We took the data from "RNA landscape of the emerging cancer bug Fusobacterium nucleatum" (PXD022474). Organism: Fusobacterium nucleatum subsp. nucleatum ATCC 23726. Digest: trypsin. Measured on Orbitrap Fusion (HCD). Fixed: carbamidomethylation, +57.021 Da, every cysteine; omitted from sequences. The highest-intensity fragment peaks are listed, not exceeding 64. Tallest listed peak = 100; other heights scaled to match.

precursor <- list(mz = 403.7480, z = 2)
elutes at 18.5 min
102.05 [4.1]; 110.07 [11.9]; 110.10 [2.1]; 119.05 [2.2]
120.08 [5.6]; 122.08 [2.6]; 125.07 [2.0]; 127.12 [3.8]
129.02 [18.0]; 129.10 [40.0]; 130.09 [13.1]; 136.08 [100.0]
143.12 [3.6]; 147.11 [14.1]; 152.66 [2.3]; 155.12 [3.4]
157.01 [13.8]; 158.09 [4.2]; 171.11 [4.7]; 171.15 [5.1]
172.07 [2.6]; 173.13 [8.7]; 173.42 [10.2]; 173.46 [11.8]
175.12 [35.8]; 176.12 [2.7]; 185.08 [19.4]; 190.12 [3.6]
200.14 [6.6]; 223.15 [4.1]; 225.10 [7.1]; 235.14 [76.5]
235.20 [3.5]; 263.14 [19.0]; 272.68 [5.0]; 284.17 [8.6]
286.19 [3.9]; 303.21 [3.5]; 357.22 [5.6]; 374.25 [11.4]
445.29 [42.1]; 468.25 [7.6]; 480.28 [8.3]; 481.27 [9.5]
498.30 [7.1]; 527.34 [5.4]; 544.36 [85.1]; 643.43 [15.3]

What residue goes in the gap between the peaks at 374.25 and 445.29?
A difference of 71.04 is observed; it matches alanine (A), residue mass 71.04.

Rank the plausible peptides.
- YVVAAKR [0.99]

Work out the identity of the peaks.
- y1, 175.12
- y2, 303.21
- y3, 374.25
- y4, 445.29
- y4++, 223.15
- y5, 544.36
- y5++, 272.68
- y6, 643.43
- b2, 263.14
- y1-NH3, 158.09
- y3-NH3, 357.22
- y5-NH3, 527.34
- a2, 235.14
- int(VA-CO), 143.12
- int(VA), 171.11
- int(AK), 200.14
- Imm-Y, 136.08

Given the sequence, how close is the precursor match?
Computed m/z 403.7478, giving +0.5 ppm error.

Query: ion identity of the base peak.
Assignment for m/z 136.08: Imm-Y, i.e. the immonium ion of tyrosine.

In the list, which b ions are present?
b2.

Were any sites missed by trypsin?
missed=1; after K6.